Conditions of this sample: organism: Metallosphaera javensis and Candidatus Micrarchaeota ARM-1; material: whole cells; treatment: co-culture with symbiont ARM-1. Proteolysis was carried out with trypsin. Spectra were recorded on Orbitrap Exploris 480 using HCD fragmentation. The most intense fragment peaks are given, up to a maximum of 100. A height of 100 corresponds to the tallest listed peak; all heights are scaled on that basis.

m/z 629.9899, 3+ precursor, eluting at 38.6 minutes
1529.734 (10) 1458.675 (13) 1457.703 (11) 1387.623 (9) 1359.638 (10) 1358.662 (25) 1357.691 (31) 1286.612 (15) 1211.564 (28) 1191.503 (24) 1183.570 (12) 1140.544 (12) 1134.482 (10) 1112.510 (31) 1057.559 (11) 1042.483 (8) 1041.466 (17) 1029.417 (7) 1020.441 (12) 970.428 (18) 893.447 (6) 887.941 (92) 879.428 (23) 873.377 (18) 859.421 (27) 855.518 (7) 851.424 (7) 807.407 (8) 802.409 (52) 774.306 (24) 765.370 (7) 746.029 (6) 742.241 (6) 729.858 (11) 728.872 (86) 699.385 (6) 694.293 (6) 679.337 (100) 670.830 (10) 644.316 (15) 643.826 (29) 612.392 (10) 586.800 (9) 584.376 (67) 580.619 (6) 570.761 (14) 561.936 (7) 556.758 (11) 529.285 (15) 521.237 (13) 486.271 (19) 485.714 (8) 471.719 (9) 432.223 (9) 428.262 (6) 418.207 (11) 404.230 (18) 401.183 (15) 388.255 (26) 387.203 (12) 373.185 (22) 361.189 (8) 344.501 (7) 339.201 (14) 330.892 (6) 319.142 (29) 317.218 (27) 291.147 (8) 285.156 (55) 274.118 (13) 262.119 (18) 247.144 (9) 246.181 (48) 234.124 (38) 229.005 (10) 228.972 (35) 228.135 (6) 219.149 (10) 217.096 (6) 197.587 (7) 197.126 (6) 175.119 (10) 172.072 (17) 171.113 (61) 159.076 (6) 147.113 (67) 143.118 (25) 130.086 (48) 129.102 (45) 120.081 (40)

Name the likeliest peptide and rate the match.
IGNFVANDSDRDPVAAVK
P(correct): 0.99

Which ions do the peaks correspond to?
| m/z | ion |
|---|---|
| 147.113 | y1 |
| 246.181 | y2 |
| 317.218 | y3 |
| 388.255 | y4 |
| 584.376 | y6 |
| 1057.559 | y10 |
| 529.285 | y10++ |
| 586.800 | y11++ |
| 643.826 | y12++ |
| 679.337 | y13++ |
| 728.872 | y14++ |
| 802.409 | y15++ |
| 859.421 | y16++ |
| 887.941 | y17++ |
| 171.113 | b2 |
| 285.156 | b3 |
| 432.223 | b4 |
| 129.102 | y1-H2O |
| 130.086 | y1-NH3 |
| 670.830 | y13-NH3++ |
| 879.428 | y17-NH3++ |
| 143.118 | a2 |
| 404.230 | a4 |
| 172.072 | int GN |
| 219.149 | int FV-CO |
| 234.124 | int NF-CO |
| 247.144 | int FV |
| 262.119 | int NF |
| 319.142 | int GNF |
| 339.201 | int PVAA |
| 361.189 | int NFV |
| 418.207 | int GNFV |
| 120.081 | imm(F) |

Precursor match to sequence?
m/z calculated: 629.9902. Resulting error: -0.4 ppm.

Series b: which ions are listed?
b2, b3 and b4.

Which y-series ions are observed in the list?
y1, y2, y3, y4, y6, y10, y11, y12, y13, y14, y15, y16 and y17.

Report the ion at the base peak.
Ion: y13++. m/z: 679.337. Corresponds to the last 13 residues (ANDSDRDPVAAVK), charge 2+.